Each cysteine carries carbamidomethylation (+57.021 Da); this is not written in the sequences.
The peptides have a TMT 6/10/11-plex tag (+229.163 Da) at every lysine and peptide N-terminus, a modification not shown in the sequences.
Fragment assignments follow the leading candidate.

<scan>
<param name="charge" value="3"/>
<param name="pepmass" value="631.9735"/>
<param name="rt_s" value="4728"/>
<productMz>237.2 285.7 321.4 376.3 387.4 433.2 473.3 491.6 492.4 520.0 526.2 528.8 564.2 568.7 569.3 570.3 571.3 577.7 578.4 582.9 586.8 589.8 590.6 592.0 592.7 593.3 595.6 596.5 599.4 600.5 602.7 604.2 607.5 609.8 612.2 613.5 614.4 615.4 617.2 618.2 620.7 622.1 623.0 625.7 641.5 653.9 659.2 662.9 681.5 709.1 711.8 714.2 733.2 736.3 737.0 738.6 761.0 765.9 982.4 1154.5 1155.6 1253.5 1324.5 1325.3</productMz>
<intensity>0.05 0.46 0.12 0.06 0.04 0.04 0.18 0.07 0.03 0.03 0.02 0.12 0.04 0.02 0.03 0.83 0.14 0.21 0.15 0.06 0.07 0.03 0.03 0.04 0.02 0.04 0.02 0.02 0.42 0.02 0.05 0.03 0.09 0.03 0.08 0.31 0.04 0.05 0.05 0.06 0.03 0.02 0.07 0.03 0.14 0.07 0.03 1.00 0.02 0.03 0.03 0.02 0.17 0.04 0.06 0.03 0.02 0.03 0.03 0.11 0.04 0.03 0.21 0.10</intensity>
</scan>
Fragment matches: 376.3 (y1), 473.3 (y2), 237.2 (y2++), 570.3 (y3), 285.7 (y3++), 641.5 (y4), 321.4 (y4++), 659.2 (b3), 982.4 (b6), 1154.5 (b8), 577.7 (b8++), 1253.5 (b9), 1324.5 (b10), 662.9 (b10++), 528.8 (b8-H3PO4++), 613.5 (b10-H3PO4++), 599.4 (precursor-H3PO4+++), 571.3 (y3 isotope), 1325.3 (b10 isotope)
Sequence: DM(ox)S(ph)PPEGDVAPPK
Reliability: 99%
Calculated monoisotopic mass: 1892.8997 Da
Precursor mass error: -0.5 ppm
Protein: Capping protein inhibiting regulator of actin like (Cracdl, E9Q3M9)

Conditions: The biological source of the sample is Mus musculus. Experimental condition: material: striatum; treatment: L-DOPA; extract: phosphopeptide enrichment (Fe-NTA). The peptides come from proteins digested with trypsin. Which instrument and fragmentation? Orbitrap Fusion and CID. Expect fragment mass errors of up to 0.5 m/z.